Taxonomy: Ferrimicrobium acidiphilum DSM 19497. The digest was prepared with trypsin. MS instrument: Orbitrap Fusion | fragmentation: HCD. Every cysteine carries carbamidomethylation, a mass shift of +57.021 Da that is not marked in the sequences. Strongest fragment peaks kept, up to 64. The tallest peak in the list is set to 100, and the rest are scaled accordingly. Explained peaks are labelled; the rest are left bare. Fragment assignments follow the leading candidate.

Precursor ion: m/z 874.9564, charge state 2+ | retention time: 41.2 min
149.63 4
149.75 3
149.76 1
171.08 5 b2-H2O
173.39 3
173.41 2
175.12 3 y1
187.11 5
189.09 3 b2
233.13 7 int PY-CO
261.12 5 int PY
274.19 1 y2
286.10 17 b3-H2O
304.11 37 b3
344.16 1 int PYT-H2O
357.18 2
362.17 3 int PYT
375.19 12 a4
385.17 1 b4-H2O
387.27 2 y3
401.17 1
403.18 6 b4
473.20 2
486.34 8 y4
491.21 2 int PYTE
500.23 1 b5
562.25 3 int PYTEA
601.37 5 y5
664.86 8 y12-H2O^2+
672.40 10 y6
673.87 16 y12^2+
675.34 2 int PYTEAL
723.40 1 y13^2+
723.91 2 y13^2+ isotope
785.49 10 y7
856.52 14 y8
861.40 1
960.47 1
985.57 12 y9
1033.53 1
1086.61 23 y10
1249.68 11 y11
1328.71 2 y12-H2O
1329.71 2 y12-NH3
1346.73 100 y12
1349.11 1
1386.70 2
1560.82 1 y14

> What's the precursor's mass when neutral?
1747.898 Da. Working: subtract the proton mass 1.00728 from the m/z, then multiply by 2.

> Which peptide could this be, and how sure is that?
STDVPYTEALADVLVR
Probability correct: 99%

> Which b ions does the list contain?
b2, b3, b4 and b5.